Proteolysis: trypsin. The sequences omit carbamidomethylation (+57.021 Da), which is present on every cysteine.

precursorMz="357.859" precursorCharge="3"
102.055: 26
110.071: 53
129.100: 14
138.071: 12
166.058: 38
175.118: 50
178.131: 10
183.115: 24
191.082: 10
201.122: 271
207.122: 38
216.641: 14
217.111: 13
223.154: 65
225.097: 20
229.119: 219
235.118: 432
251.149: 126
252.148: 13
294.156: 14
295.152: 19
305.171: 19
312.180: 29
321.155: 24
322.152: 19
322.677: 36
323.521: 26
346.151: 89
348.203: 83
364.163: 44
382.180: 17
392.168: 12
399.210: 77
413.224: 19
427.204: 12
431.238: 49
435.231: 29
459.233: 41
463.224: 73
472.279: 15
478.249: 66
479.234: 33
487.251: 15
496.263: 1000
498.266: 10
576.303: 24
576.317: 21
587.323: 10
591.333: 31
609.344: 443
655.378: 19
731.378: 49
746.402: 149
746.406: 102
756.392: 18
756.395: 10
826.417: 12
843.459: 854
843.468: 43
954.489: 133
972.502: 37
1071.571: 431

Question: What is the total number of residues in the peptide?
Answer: The peptide is 9 residues long.

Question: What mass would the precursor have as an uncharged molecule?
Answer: (m/z − 1.00728) × 3 = 1070.555 Da.

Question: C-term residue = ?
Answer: Arginine, symbol R.

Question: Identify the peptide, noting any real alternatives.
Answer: VEPHLPSHR, probability 0.99

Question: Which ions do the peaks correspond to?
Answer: y1 = 175.118; y2 = 312.180; y3 = 399.210; y4 = 496.263; y5 = 609.344; y5++ = 305.171; y6 = 746.406; y7 = 843.459; y8 = 972.502; b2 = 229.119; b4 = 463.224; b5 = 576.317; y2-NH3 = 295.152; y3-NH3 = 382.180; y4-H2O = 478.249; y4-NH3 = 479.234; y5-H2O = 591.333; y7-NH3 = 826.417; y7-H2O++ = 413.224; y8-H2O = 954.489; a2 = 201.122; a4 = 435.231; precursor = 1071.571; internal PH-CO = 207.122; internal HL-CO = 223.154; internal SH = 225.097; internal PH = 235.118; internal HL = 251.149; internal PSH = 322.152; internal EPH-H2O = 346.151; internal PHL = 348.203; internal EPH = 364.163; Imm-E = 102.055; Imm-H = 110.071; internal HL 13C = 252.148

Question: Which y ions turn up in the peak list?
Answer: y1, y2, y3, y4, y5, y6, y7 and y8.

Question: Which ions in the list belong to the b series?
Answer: b2, b4 and b5.

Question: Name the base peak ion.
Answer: The annotation at m/z 496.263 is y4, which stands for the last 4 residues (PSHR), charge 1+.